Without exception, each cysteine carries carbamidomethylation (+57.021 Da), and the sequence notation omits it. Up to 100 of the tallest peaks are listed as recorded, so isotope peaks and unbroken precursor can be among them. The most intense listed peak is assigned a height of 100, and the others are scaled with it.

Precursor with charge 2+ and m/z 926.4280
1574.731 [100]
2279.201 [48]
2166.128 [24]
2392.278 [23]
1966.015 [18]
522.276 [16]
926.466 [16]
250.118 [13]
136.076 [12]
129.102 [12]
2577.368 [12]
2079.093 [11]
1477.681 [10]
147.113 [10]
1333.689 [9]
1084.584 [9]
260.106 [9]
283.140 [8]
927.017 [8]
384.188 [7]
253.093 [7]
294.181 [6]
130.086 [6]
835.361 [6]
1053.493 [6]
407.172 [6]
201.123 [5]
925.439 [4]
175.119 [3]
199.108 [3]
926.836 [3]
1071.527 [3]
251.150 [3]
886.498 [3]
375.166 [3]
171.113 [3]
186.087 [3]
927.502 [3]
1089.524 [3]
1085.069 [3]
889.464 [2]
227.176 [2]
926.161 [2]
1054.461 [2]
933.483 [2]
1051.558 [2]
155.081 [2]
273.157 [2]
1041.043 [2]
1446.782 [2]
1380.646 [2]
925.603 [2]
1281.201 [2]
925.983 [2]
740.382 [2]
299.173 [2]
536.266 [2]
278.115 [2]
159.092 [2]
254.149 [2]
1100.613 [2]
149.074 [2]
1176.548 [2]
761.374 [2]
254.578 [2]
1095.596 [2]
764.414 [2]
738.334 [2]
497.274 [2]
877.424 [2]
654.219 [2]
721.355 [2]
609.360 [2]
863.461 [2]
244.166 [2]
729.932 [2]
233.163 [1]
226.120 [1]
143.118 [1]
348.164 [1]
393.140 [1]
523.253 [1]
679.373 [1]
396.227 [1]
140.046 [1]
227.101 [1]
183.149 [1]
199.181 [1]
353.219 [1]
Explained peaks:
* 147.113 = y1 +K
* 294.181 = y2 +F
* 522.276 = y4 +PM
* 740.382 = y6 +FA
* 1089.524 = y9 +YAD
* 1176.548 = y10 +S
* 1380.646 = y12 +GF
* 1477.681 = y13 +P
* 1574.731 = y14 +P
* 278.115 = b2 +NY
* 375.166 = b3 +P
* 129.102 = y1-H2O
* 130.086 = y1-NH3
* 260.106 = b2-H2O
* 250.118 = a2
* 136.076 = immonium Y
Likeliest peptide: NYPPGFSYADFAPMFK (very high, 99%)
PTMs: none
Molecular formula: C90H118N18O23S
Mass error: +4.1 ppm
Cleavages seen: 9 of 15
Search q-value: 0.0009
Protein's organism: Nematostella vectensis
Neutral mass: 1850.841 Da
Residues whose order the peaks leave open: N1-Y2, G5-F6, Y8-D10, F11-A12, P13-M14

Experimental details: organism=Nematostella vectensis. Proteolysis: trypsin. Instrument of acquisition: Q Exactive. Peaks come from MaxQuant's processed lists, in which most multiply charged fragments are given as 1+.